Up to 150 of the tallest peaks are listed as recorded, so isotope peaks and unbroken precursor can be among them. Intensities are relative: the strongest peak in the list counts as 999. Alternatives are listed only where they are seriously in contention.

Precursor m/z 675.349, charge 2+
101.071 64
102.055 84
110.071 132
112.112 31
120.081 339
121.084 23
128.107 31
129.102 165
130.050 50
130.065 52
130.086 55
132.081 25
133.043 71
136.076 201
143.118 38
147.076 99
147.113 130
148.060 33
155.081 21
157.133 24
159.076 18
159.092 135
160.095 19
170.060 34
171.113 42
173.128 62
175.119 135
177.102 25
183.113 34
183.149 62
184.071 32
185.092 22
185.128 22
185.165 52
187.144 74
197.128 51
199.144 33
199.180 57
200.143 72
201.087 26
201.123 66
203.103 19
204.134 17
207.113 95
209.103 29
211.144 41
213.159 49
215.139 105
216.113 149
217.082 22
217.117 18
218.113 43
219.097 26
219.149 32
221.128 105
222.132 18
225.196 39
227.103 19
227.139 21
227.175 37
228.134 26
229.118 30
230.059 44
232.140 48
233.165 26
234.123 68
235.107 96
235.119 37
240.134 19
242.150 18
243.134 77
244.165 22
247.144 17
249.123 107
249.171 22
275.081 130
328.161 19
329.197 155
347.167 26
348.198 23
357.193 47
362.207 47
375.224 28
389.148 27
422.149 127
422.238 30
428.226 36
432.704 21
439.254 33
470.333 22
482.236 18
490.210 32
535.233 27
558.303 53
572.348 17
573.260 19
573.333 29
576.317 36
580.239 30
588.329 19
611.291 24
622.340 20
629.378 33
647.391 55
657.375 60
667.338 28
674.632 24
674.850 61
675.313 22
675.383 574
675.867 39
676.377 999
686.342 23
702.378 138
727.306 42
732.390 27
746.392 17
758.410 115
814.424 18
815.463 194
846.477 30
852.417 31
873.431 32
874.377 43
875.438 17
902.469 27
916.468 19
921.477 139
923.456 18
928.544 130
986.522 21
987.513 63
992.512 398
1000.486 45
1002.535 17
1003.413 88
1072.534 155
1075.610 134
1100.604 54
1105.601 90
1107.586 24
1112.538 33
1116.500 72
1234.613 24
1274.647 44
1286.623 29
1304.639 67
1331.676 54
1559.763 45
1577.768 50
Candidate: C[+57.0215]NFLLNNVIDK
ID confidence: confident
Modifications: carbamidomethylation on C1 | Calculated mass: 1348.6809 Da | Intensity explained: 18% | Precursor neutral mass: 1348.683 Da
Identified fragments:
y1: 147.113
y3: 375.224
y5: 588.329
y6: 702.378
y7: 815.463
y8: 928.544
y9: 1075.610
b2: 275.081
b3: 422.149
b4: 535.233
y1-18: 129.102
y1-17: 130.086
a1: 133.043
int(NNV): 328.161
immonium F: 120.081
immonium F iso1: 121.084

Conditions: Source species: Nicotiana benthamiana. Sample details: material: leaf nuclear fractions and isolated Cajal bodies; extract: fluorescence-activated sorted nuclei and particles, crosslink reversed; method: label-free, Orbitrap Exploris 480, top20 HCD; pooled peak list. Cleaved with trypsin. Peaks come from MaxQuant's processed lists, in which most multiply charged fragments are given as 1+.